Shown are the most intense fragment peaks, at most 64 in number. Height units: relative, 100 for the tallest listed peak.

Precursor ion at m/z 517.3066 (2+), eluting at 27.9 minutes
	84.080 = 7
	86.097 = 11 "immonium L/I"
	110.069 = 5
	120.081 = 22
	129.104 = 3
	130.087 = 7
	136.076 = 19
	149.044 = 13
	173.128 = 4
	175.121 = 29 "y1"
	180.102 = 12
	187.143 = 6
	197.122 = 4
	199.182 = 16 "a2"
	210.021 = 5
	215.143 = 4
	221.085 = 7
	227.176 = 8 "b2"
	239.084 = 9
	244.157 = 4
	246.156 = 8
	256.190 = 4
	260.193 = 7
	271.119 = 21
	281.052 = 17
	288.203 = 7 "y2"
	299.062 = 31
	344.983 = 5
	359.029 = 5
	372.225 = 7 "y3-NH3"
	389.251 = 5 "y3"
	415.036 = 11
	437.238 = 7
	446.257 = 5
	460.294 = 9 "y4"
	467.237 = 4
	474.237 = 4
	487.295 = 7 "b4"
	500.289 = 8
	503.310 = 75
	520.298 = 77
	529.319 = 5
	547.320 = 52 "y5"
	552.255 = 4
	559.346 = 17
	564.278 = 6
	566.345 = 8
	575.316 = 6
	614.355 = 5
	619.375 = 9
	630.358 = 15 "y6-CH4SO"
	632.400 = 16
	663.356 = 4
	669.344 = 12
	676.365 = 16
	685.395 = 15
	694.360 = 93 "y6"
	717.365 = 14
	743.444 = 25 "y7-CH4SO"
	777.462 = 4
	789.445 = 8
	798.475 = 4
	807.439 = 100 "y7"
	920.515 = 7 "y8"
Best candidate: LLIM[Oxidation]SATLR (0.99)
Mods: oxidation on M4
Molecular formula: C45H84N12O13S
Theoretical neutral mass: 1032.6002 Da
Error: -1.5 ppm
Matched intensity: 41%
Backbone bonds with an ion: 8 of 8
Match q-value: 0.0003
Species: Homo sapiens
Precursor neutral mass: 1032.599 Da
Stretches of unproven order: none

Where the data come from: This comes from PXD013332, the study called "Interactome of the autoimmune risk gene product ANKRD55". The biological source of the sample is Homo sapiens. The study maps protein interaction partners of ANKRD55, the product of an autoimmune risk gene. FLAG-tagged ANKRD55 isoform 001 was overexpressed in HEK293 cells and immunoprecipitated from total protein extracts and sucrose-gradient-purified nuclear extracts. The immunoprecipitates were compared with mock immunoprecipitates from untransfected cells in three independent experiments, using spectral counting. FLAG immunoprecipitation; SDS-PAGE with SYPRO Ruby staining; whole lanes cut into gel pieces; in-gel trypsin digestion; nanoAcquity UPLC with BEH130 C18 column, 60 min gradient; LTQ Orbitrap XL DDA with CID top 6; some samples TiO2 phosphopeptide enrichment. The sample: strain: HEK293; material: cells; genotype: overexpression of FLAG-ANKRD55 isoform 001; extract: total protein extract, FLAG immunoprecipitate; method: nanoLC-MS/MS, LTQ Orbitrap XL, DDA CID. Digestion: trypsin. MS2 fragmentation method: CID.